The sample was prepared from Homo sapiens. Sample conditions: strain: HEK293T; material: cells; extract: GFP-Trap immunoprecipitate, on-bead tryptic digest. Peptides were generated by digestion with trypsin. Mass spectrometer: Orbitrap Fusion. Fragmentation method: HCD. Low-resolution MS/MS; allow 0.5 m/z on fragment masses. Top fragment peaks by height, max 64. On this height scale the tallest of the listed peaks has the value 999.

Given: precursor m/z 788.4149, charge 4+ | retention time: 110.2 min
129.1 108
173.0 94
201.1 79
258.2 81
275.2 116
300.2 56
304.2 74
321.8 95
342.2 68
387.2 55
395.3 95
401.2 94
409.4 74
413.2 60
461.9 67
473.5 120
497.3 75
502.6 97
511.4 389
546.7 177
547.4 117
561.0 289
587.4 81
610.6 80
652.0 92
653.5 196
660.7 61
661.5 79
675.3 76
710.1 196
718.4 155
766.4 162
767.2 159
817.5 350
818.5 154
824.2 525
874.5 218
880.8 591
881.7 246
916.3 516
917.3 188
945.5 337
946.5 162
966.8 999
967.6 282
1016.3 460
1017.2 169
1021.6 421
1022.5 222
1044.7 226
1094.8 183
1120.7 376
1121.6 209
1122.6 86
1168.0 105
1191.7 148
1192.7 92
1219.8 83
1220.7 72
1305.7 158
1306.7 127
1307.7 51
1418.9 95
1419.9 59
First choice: SSQRQMVFGVVTAIDLLNFVAAQERDQK - 99%
PTMs: none
Elemental formula: C137H224N40O43S
Calculated mass: 3149.6292 Da
Error: +0.4 ppm
Explained intensity: 73%
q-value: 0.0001
Species: Homo sapiens
Neutral mass: 3149.630 Da
Fragment matches:
258.2  y2-NH3
275.2  y2
409.4  b7++
473.5  y8++
511.4  b9++
561.0  b10++
587.4  b5
610.6  b11++
653.5  y11++
675.3  y5
710.1  y12++
718.4  b6
766.4  y13++
817.5  b7
818.5  b7 iso1
824.2  y14++
874.5  y7
880.8  y15++
916.3  y16++
945.5  y8
966.8  y17++
1016.3  y18++
1021.6  b9
1022.5  b9 iso1
1044.7  y9
1120.7  b10
1121.6  b10 iso1
1168.0  y21++
1191.7  y10
1192.7  y10 iso1
1219.8  b11
1220.7  b11 iso1
1305.7  y11
1306.7  y11 iso1
1418.9  y12
1419.9  y12 iso1